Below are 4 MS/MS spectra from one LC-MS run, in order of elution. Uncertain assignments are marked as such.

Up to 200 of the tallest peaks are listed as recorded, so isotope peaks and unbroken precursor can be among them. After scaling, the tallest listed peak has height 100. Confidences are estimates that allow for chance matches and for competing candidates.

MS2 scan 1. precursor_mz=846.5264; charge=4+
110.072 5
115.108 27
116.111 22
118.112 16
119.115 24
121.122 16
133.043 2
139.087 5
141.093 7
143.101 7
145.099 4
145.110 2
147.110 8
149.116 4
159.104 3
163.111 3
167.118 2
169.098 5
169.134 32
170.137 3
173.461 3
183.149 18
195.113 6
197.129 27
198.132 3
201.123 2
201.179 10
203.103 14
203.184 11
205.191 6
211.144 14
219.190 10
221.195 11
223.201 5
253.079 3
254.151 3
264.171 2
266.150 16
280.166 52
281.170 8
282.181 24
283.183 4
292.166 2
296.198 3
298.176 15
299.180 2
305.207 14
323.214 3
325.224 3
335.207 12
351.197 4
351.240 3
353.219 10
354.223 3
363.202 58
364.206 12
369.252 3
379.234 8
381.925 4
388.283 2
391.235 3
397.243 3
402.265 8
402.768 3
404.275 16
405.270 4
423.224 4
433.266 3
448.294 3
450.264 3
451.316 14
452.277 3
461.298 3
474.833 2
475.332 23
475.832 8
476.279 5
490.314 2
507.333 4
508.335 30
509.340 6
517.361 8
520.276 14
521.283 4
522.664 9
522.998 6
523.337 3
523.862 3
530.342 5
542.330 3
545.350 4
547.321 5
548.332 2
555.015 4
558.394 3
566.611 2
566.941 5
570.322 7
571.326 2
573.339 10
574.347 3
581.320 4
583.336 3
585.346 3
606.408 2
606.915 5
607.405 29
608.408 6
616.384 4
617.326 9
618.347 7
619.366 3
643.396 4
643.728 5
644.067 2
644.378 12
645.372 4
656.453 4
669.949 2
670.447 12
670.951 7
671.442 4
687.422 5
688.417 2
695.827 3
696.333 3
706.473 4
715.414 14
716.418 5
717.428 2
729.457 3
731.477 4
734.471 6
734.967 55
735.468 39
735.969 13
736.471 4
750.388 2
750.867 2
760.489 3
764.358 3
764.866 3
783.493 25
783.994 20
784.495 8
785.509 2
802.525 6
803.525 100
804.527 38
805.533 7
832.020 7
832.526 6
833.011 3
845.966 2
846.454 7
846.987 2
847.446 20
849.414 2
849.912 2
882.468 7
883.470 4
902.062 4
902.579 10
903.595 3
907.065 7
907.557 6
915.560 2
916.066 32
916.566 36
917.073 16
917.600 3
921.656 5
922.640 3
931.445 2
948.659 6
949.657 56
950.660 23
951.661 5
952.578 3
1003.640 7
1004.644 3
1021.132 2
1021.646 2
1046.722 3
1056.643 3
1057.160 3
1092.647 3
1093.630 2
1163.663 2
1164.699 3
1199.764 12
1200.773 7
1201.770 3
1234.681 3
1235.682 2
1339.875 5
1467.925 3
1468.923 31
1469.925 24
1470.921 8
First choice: (+304.21)-VIK(+304.21)PPPVEPPPAPIAAPVTVPVVGK(+304.21) at M+1
Confidence in the match: 99%
Modifications: an iTRAQ 8-plex tag on the N-terminus, an iTRAQ 8-plex tag on K3 and an iTRAQ 8-plex tag on K25 | Neutral mass: 3382.076 Da (M+1 peak)
Fragment matches:
451.316	y1
508.335	y2
607.405	y3
706.473	y4
803.525	y5
402.265	y5^2
902.579	y6
1003.640	y7
1199.764	y9
404.275	b1
517.361	b2
949.657	b3
475.332	b3^2
1046.722	b4
523.862	b4^2
1339.875	b7
670.447	b7^2
1468.923	b8
734.967	b8^2
783.493	b9^2
832.020	b10^2
916.066	b12^2
1021.132	b14^2
1056.643	b15^2
907.065	b12-H2O^2
921.656	a3
167.118	int PP-CO
169.098	int PA
169.134	int PV-CO
183.149	int PI-CO
195.113	int PP
197.129	int PV
201.123	int VT
211.144	int PI
266.150	int PPA
280.166	int PVT-H2O
282.181	int API
292.166	int PPP
296.198	int VPV
298.176	int PVT
353.219	int APIA
363.202	int PPPA
379.234	int PAPI
397.243	int PVTV
423.224	int PPVE
520.276	int PPPVE
547.321	int PPAPIA
573.339	int PPPAPI
617.326	int PPPVEP
115.108	reporter ion
116.111	reporter ion
118.112	reporter ion
119.115	reporter ion
121.122	reporter ion
170.137	int PV-CO+i
198.132	int PV+i
281.170	int PVT-H2O+i
283.183	int API+i
299.180	int PVT+i
354.223	int APIA+i
364.206	int PPPA+i
402.768	y5^2+i
475.832	b3^2+i
509.340	y2+i
521.283	int PPPVE+i
574.347	int PPPAPI+i
608.408	y3+i
670.951	b7^2+i
735.468	b8^2+i
735.969	b8^2+2i
736.471	b8^2+3i
783.994	b9^2+i
784.495	b9^2+2i
804.527	y5+i
805.533	y5+2i
832.526	b10^2+i
916.566	b12^2+i
917.073	b12^2+2i
950.660	b3+i
951.661	b3+2i
1004.644	y7+i
1200.773	y9+i
1201.770	y9+2i
1469.925	b8+i
1470.921	b8+2i

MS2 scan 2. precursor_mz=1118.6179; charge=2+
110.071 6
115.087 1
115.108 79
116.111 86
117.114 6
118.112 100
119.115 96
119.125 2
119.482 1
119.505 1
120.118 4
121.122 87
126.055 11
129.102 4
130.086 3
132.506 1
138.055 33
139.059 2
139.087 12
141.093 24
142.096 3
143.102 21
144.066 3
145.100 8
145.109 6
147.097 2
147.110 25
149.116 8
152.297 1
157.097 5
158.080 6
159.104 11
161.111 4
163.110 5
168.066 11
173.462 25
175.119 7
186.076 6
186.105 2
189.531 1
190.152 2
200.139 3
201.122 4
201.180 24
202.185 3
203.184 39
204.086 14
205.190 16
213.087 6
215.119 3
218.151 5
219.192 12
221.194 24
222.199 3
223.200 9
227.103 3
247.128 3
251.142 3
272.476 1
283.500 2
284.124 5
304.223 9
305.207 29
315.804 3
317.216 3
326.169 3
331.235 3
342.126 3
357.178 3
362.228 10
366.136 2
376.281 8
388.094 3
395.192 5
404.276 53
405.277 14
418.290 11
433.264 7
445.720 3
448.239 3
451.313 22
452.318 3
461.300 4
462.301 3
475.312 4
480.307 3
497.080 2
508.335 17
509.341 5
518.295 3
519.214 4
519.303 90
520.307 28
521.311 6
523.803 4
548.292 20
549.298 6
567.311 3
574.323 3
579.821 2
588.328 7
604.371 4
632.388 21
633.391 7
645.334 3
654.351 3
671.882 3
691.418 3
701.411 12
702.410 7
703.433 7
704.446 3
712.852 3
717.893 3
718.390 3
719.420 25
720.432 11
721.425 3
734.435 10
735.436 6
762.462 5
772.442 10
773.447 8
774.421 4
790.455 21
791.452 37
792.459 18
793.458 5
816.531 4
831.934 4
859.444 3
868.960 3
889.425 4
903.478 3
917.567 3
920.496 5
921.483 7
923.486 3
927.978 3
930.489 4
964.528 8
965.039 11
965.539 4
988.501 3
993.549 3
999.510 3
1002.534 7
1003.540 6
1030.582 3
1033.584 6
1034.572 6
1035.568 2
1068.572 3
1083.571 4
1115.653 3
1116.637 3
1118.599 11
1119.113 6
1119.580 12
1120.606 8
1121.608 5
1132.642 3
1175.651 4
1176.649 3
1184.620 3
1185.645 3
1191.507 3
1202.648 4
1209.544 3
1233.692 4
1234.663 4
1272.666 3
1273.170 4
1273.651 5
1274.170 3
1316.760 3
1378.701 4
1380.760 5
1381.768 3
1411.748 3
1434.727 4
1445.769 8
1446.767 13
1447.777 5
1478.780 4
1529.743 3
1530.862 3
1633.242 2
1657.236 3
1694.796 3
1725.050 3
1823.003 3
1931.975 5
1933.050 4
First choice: (+304.21)-VDISAPDLSLEGPEGK(+304.21) at M+1
Confidence in the match: 99%
Modifications: an iTRAQ 8-plex tag on the N-terminus and an iTRAQ 8-plex tag on K16 | Neutral mass: 2235.221 Da (M+1 peak)
Fragment matches:
451.313	y1
508.335	y2
734.435	y4
791.452	y5
920.496	y6
1033.584	y7
1120.606	y8
1233.692	y9
1445.769	y11
404.276	b1
519.303	b2
632.388	b3
719.420	b4
790.455	b5
1002.534	b7
1202.648	b9
774.421	y5-NH3
903.478	y6-NH3
701.411	b4-H2O
772.442	b5-H2O
376.281	a1
762.462	a5
284.124	int APD
326.169	int PDL
115.108	reporter ion
116.111	reporter ion
117.114	reporter ion
118.112	reporter ion
119.115	reporter ion
120.118	reporter ion
121.122	reporter ion
405.277	b1+i
452.318	y1+i
509.341	y2+i
520.307	b2+i
521.311	b2+2i
633.391	b3+i
702.410	b4-H2O+i
735.436	y4+i
773.447	b5-H2O+i
792.459	y5+i
793.458	y5+2i
1003.540	b7+i
1121.608	y8+i
1446.767	y11+i
1447.777	y11+2i

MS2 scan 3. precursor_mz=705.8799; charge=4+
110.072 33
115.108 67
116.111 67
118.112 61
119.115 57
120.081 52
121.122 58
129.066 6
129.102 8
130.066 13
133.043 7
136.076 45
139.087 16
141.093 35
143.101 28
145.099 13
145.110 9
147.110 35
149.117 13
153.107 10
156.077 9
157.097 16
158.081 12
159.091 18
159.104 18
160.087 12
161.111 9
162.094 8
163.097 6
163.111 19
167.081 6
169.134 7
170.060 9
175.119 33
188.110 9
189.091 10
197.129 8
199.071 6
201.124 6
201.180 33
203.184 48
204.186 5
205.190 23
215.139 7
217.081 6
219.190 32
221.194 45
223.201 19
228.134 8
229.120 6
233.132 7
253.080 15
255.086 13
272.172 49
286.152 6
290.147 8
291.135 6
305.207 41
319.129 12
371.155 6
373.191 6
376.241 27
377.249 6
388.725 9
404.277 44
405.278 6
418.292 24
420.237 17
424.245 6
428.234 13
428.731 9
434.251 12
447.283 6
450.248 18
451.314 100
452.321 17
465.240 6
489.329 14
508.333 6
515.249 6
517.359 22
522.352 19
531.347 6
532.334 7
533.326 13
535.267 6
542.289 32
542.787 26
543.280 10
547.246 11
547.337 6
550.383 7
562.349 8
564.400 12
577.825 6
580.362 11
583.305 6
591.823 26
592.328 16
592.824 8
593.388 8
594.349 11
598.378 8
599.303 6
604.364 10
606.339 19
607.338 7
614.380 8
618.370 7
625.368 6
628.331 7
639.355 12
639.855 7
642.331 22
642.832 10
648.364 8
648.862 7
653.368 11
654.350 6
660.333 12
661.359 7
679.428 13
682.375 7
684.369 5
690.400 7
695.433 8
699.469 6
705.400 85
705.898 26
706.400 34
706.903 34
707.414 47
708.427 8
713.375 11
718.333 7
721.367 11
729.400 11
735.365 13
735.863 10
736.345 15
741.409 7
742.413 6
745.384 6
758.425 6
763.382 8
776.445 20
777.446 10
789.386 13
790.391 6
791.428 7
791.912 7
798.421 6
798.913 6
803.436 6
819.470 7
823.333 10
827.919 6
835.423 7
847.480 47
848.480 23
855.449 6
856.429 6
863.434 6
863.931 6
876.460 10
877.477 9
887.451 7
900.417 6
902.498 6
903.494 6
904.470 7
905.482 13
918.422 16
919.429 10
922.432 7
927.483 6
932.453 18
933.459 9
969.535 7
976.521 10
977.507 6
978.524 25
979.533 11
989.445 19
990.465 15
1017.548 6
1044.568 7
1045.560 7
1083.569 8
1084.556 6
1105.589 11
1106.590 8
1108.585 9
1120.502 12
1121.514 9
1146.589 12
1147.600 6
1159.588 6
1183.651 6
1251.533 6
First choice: (+304.21)-LGEHNIDVLEGNEQFIN(+0.98)AAK(+304.21)
Confidence in the match: 45%
Other contenders: (+304.21)-LGEHNIDVLEGNEQFINAAK(+304.21) at M+1 (confidence 25%); (+304.21)-LGEHNIDVLEGN(+0.98)EQFINAAK(+304.21) (confidence 10%)
Neutral mass: 2819.490 Da
Fragment matches (best match):
451.314	y1
522.352	y2
593.388	y3
708.427	y4
763.382	y11^2
418.292	b1
604.364	b3
741.409	b4
855.449	b5
428.234	b5^2
1083.569	b7
542.289	b7^2
591.823	b8^2
648.364	b9^2
798.421	b12^2
661.359	y9-H2O^2
583.305	b8-NH3^2
639.355	b9-H2O^2
110.072	immonium H
115.108	reporter ion
116.111	reporter ion
118.112	reporter ion
119.115	reporter ion
121.122	reporter ion
452.321	y1+i
542.787	b7^2+i
592.328	b8^2+i
639.855	b9-H2O^2+i
648.862	b9^2+i
742.413	b4+i

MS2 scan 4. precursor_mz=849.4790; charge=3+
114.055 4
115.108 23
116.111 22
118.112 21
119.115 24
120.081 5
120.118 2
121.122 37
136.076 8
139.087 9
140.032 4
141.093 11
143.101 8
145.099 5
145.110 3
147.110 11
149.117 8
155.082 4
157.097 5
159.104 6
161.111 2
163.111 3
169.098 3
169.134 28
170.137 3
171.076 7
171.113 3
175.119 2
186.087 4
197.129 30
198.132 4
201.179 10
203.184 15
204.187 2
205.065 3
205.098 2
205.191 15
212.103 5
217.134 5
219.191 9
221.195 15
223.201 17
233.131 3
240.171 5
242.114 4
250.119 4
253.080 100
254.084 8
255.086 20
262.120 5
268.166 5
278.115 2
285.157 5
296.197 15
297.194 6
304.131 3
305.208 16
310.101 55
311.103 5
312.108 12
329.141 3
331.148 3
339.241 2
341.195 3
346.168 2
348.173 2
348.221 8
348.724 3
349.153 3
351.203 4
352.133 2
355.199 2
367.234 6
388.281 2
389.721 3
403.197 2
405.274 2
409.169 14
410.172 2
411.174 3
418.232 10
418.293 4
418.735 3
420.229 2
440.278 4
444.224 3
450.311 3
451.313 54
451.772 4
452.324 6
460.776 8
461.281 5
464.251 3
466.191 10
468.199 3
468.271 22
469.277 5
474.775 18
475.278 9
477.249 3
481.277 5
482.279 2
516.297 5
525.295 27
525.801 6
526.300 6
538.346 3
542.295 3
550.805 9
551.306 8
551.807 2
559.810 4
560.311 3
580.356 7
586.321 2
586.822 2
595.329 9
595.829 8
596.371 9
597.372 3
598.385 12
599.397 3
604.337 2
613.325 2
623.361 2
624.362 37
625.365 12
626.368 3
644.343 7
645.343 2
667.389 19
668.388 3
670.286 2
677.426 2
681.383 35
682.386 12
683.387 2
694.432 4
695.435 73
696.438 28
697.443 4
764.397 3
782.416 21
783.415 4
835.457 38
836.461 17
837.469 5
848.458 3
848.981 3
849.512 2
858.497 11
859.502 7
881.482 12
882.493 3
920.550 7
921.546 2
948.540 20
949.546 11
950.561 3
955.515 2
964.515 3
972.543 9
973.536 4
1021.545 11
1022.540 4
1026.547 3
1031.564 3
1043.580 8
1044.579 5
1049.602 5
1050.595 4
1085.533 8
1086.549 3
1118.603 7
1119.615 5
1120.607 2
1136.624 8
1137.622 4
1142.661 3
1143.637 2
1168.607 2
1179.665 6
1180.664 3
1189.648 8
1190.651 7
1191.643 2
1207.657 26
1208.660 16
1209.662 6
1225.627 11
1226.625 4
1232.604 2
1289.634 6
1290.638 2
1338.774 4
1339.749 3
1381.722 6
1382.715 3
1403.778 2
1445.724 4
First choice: (+304.21)-YGVGPGITSAPVVANYPFK(+304.21) at M+1
Confidence in the match: 99%
Modifications: an iTRAQ 8-plex tag on the N-terminus and an iTRAQ 8-plex tag on K19 | Neutral mass: 2545.415 Da (M+1 peak)
Fragment matches:
451.313	y1
598.385	y2
695.435	y3
348.221	y3^2
858.497	y4
972.543	y5
1043.580	y6
1338.774	y9
468.271	b1
525.295	b2
624.362	b3
681.383	b4
835.457	b6
948.540	b7
1136.624	b9
1207.657	b10
1403.778	b12
677.426	y3-H2O
955.515	y5-NH3
1026.547	y6-NH3
1118.603	b9-H2O
1189.648	b10-H2O
440.278	a1
596.371	a3
920.550	a7
1179.665	a10
212.103	int GPG
268.166	int PGI
285.157	int VAN
296.197	int PVV
355.199	int SAPV
367.234	int APVV
481.277	int PVVAN
136.076	immonium Y
115.108	reporter ion
116.111	reporter ion
118.112	reporter ion
119.115	reporter ion
120.118	reporter ion
121.122	reporter ion
348.724	y3^2+i
469.277	b1+i
482.279	int PVVAN+i
526.300	b2+i
597.372	a3+i
625.365	b3+i
626.368	b3+2i
682.386	b4+i
683.387	b4+2i
696.438	y3+i
697.443	y3+2i
836.461	b6+i
837.469	b6+2i
859.502	y4+i
921.546	a7+i
949.546	b7+i
1044.579	y6+i
1119.615	b9-H2O+i
1137.622	b9+i
1180.664	a10+i
1190.651	b10-H2O+i
1208.660	b10+i
1209.662	b10+2i

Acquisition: The sample is from Sus scrofa domesticus. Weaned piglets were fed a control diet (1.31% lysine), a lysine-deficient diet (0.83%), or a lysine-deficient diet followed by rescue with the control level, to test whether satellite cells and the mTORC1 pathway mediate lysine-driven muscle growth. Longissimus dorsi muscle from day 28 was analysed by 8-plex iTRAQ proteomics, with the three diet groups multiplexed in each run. Sample details: run type: fraction series; strain: Duroc x Landrace x Large White crossbred; material: longissimus dorsi skeletal muscle; multiplexed diets: control (1.31% lysine), lysine deficiency (0.83% lysine), lysine rescue, pooled reference; fraction: 10. The digest was prepared with trypsin. Spectra were recorded on Orbitrap Fusion using HCD fragmentation.